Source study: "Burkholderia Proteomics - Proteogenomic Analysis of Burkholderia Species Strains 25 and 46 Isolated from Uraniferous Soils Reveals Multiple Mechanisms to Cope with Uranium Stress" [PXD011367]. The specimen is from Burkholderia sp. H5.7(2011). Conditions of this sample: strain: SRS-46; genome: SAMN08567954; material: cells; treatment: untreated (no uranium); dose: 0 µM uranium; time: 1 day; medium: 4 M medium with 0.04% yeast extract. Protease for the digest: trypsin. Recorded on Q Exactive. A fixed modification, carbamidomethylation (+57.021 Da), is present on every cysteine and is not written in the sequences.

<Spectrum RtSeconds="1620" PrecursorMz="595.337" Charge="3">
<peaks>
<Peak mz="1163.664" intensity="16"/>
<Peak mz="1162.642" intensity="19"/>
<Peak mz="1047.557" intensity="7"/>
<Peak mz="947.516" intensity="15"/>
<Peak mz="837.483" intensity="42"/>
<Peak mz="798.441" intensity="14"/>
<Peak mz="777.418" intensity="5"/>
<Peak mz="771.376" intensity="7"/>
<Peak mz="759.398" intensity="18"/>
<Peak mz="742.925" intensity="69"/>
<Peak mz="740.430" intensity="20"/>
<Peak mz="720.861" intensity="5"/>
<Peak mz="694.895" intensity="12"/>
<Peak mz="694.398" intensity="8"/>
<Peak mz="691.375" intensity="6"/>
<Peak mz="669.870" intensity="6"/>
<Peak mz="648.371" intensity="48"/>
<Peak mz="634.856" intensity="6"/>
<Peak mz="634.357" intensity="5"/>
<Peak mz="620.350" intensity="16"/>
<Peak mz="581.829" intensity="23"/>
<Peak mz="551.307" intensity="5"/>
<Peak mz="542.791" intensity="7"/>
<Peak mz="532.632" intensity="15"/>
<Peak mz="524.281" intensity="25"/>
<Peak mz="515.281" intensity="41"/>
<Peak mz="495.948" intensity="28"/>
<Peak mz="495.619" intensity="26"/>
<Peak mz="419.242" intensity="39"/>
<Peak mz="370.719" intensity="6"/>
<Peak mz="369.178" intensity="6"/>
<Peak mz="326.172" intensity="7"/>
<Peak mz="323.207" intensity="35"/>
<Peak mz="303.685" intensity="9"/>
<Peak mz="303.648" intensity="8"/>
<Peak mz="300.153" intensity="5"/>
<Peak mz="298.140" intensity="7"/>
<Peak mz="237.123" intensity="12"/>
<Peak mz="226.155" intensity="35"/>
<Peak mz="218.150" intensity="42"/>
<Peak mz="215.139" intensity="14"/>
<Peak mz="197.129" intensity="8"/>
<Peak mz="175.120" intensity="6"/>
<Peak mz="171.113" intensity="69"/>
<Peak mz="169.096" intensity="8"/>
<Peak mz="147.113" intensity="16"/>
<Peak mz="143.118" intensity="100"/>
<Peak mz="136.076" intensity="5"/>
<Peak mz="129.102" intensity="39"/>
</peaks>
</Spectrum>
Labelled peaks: 129.102 = y1-18, 143.118 = a2, 147.113 = y1, 169.096 = internal PA, 171.113 = b2, 197.129 = internal PV, 218.150 = y2, 226.155 = internal PK, 298.140 = internal PAE, 300.153 = b3, 323.207 = internal PPK, 326.172 = internal VEP, 369.178 = internal PAEA, 370.719 = y7^2, 419.242 = y8^2, 495.619 = y14^3, 515.281 = y5, 581.829 = y11^2, 648.371 = internal PPKPVE, 694.398 = y13^2, 694.895 = y13^2 13C, 740.430 = y7, 742.925 = y14^2, 798.441 = y15-18^2, 837.483 = y8, 947.516 = b9, 1162.642 = y11
Hits: {"AVEPPKPVEPPKPAEAK": "99%"}
Mods: none
Monoisotopic mass: 1782.9880 Da
Intensity explained: 77%
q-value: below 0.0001
Order not fixed by the main ion series: A1-V2, P5-K6, P7-E9, P11-K12, P13-E15